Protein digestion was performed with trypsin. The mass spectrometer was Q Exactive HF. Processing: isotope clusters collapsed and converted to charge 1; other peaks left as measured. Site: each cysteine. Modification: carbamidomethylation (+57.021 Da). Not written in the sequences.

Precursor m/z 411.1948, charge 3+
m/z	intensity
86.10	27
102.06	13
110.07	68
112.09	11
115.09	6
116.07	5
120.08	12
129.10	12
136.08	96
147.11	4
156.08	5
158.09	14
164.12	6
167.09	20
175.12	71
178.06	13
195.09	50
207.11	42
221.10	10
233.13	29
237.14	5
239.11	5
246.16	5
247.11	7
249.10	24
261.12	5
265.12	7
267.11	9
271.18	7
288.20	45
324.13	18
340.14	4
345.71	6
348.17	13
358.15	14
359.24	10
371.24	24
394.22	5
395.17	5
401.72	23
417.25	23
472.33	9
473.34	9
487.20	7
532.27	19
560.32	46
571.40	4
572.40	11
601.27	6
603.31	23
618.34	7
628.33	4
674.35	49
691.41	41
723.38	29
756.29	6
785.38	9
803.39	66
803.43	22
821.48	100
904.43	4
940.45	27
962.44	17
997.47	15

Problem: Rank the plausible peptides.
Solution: {"AYGHEAADEIR": "99%"}

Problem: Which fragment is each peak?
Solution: 175.12: y1 | 288.20: y2 | 417.25: y3 | 532.27: y4 | 603.31: y5 | 674.35: y6 | 803.39: y7 | 940.45: y8 | 997.47: y9 | 158.09: y1-NH3 | 271.18: y2-NH3 | 785.38: y7-H2O | 207.11: a2 | 167.09: int. GH-CO | 195.09: int. GH | 239.11: int. HE-CO | 249.10: int. HE-H2O | 267.11: int. HE | 324.13: int. GHE | 358.15: int. YGH | 395.17: int. GHEA | 487.20: int. YGHE | 86.10: Imm-L/I | 102.06: Imm-E | 110.07: Imm-H | 112.09: Imm-R-NH3 | 136.08: Imm-Y

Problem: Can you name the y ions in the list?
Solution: y1, y2, y3, y4, y5, y6, y7, y8 and y9.

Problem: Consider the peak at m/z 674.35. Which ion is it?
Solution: The peak at m/z 674.35 comes from y6, that is, the last 6 residues (AADEIR), charge 1+.